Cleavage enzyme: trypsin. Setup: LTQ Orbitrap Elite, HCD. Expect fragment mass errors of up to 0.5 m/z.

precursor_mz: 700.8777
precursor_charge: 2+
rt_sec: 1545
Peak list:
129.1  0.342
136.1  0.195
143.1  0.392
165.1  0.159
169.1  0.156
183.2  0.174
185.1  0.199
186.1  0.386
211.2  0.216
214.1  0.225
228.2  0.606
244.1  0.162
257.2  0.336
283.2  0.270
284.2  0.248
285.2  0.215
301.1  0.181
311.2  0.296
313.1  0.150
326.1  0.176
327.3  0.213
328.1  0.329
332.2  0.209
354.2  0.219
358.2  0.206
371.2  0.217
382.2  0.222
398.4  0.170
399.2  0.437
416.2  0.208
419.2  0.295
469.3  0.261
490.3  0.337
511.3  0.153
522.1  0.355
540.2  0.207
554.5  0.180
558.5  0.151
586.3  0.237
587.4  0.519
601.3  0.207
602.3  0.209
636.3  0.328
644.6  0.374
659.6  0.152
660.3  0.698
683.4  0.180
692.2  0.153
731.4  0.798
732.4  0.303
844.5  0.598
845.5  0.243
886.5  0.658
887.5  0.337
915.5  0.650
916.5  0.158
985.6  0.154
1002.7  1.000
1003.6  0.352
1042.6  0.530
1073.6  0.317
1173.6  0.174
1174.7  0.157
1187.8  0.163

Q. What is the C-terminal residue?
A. Lysine (K).

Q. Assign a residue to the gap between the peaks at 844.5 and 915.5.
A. A residue mass of 71.0, that of alanine (A), matches the observed gap of 71.0.

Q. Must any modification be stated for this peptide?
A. No modifications to list.

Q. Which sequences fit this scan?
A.
1. AAANASAIAGLASGQK (high)

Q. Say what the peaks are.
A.
| m/z | ion |
|---|---|
| 129.1 | y1-H2O |
| 143.1 | b2 |
| 186.1 | a3 |
| 214.1 | b3 |
| 257.2 | y2-H2O |
| 311.2 | b4-NH3 |
| 328.1 | b4 |
| 332.2 | y3 |
| 371.2 | a5 |
| 382.2 | b5-NH3 |
| 399.2 | b5 |
| 419.2 | y4 |
| 469.3 | b6-NH3 |
| 490.3 | y5 |
| 540.2 | b7-NH3 |
| 586.3 | y6-NH3 |
| 660.3 | y7 |
| 731.4 | y8 |
| 732.4 | y8+i |
| 844.5 | y9 |
| 845.5 | y9+i |
| 915.5 | y10 |
| 916.5 | y10+i |
| 985.6 | y11-NH3 |
| 1002.7 | y11 |
| 1003.6 | y11+i |
| 1073.6 | y12 |
| 1187.8 | y13 |

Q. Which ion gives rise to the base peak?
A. At m/z 1002.7: y11, corresponding to the last 11 residues (SAIAGLASGQK), charge 1+.

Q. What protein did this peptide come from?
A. Large ribosomal subunit protein uL10 (rplJ, F4C0T3, Methanothrix soehngenii), residues 273 to 288.